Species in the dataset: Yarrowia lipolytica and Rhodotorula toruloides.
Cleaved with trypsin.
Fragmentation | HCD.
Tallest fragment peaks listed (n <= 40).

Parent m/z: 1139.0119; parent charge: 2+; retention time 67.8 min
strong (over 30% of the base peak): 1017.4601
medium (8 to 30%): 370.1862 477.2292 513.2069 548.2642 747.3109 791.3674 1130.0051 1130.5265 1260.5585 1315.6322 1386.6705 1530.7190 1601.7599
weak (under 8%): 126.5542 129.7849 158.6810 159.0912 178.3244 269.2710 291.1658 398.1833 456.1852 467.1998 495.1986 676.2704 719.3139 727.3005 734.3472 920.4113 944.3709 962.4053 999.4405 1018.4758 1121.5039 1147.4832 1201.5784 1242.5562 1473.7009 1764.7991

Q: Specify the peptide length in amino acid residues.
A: The peptide has 23 residues.

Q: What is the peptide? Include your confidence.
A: GPGWDYAGSANALPEGWAGEGSK (confidence 0.99)

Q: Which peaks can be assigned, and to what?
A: imm. W 159.0912; y3 291.1658; a4 370.1862; b4 398.1833; internal-PGWD 456.1852; y5 477.2292; b5-H2O 495.1986; b5 513.2069; y6 548.2642; b6 676.2704; a7 719.3139; y7 734.3472; b7 747.3109; y8 791.3674; y9 920.4113; b10-H2O 944.3709; b10 962.4053; y10-H2O 999.4405; y10 1017.4601; p-H2O++ 1130.0051; y11 1130.5265; b12 1147.4832; y12 1201.5784; b13-H2O 1242.5562; b13 1260.5585; y13 1315.6322; y14 1386.6705; y15 1473.7009; y16 1530.7190; y17 1601.7599; y18 1764.7991